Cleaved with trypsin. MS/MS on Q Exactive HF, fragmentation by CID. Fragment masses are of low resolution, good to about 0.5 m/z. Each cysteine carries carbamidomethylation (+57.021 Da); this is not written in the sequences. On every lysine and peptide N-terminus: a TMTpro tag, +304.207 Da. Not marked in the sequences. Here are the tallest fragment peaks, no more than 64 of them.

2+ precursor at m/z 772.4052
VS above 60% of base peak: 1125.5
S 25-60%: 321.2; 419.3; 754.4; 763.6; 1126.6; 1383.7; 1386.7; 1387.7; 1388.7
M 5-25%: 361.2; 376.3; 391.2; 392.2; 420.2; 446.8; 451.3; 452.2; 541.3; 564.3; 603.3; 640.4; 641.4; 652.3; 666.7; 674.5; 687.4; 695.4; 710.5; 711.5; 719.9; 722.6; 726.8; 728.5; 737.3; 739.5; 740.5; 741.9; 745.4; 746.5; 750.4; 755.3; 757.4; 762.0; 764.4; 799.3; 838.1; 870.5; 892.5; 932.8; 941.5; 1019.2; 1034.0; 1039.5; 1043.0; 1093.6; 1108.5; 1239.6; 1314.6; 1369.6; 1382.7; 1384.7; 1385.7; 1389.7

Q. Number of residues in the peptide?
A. Number of residues: 11.

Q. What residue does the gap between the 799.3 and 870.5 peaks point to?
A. Between the peaks lies a gap of 71.2, matching alanine (A), for which the residue mass is 71.0.

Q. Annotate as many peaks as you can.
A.
1125.5	y(10)
419.3	b(1)
763.6	p-H2O(2+)
1126.6	y(10) iso1
745.4	b(5)
728.5	b(5)-NH3
674.5	b(4)
892.5	b(6)
941.5	y(8)
870.5	y(7)
391.2	a(1)
1369.6	b(10)
746.5	b(5) iso1
1039.5	b(7)
652.3	y(5)
420.2	b(1) iso1
603.3	b(3)
799.3	y(6)
1108.5	y(10)-NH3

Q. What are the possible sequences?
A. NPSAAFFCVAR [99%]

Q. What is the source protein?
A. Gamma-glutamylcyclotransferase (GGCT, O75223), residues 35 to 45.